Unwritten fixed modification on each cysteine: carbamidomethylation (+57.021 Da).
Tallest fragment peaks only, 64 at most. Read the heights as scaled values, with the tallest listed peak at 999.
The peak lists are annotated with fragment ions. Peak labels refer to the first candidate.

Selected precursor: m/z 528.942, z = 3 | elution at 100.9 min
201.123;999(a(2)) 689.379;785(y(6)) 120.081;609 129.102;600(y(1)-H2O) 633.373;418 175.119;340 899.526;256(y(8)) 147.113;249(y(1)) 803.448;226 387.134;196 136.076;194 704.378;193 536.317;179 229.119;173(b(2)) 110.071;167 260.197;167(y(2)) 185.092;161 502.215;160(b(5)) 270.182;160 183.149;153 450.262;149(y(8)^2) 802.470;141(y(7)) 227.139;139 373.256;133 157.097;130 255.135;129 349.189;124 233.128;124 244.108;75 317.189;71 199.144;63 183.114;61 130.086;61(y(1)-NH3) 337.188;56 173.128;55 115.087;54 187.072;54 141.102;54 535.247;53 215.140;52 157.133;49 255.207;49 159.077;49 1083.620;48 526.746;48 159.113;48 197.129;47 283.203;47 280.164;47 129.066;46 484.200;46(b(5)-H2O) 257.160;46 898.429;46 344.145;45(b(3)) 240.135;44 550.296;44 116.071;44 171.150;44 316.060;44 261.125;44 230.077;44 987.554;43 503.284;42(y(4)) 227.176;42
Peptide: DIDASPSPLSVQDLK (confident, 99%)
Elemental formula: C68H113N17O26
Intensity explained: 42%
Bond coverage: 9 of 14
From protein: SURP and G-patch domain-containing protein 1 (Sugp1, Q8CH02)
Precursor neutral mass: 1583.804 Da
Residues whose order the peaks leave open: D1-I2, A4-S5, P6-S7, S10-V11, Q12-D13

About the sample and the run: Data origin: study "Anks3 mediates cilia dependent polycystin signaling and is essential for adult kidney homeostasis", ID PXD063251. This one is from Mus musculus. Conditions of this sample: strain: Pkd1 flox/flox; Pax8rtTA; TetOCre; material: primary kidney cell culture; extract: anti-Anks3 immunoprecipitate, 75 kDa gel band. Cleaved with trypsin. Data were collected on Q Exactive Plus.